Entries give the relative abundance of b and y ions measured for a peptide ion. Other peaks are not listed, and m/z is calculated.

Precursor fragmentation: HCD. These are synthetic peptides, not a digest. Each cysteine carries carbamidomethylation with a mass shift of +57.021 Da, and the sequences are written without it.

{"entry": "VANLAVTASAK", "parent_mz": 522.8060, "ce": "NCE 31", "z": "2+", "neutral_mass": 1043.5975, "mzs": [147.113, 171.113, 218.150, 285.156, 305.182, 376.219, 398.240, 437.753, 469.277, 477.267, 568.345, 576.335, 647.372, 760.456, 874.499, 898.499, 945.536], "intensities": [29, 41, 11, 48, 10, 7, 12, 3, 6, 27, 1, 50, 100, 27, 51, 4, 19], "label": ["y(1)", "b(2)", "y(2)", "b(3)", "y(3)", "y(4)", "b(4)", "y(9)++", "b(5)", "y(5)", "b(6)", "y(6)", "y(7)", "y(8)", "y(9)", "b(10)", "y(10)"]}

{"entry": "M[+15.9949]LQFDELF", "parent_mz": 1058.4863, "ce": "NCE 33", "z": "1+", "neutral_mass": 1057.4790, "mzs": [166.086, 261.127, 279.170, 389.185, 536.254, 651.281, 780.323, 798.367, 893.407], "intensities": [3, 38, 3, 100, 14, 18, 19, 1, 3], "label": ["y(1)", "b(2)", "y(2)", "b(3)", "b(4)", "b(5)", "b(6)", "y(6)", "b(7)"]}

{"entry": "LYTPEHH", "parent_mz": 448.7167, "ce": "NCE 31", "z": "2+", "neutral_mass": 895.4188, "mzs": [156.077, 260.119, 277.155, 293.136, 310.643, 378.202, 422.178, 519.231, 620.279, 783.342], "intensities": [80, 25, 53, 58, 7, 7, 19, 100, 93, 17], "label": ["y(1)", "y(4)++", "b(2)", "y(2)", "y(5)++", "b(3)", "y(3)", "y(4)", "y(5)", "y(6)"]}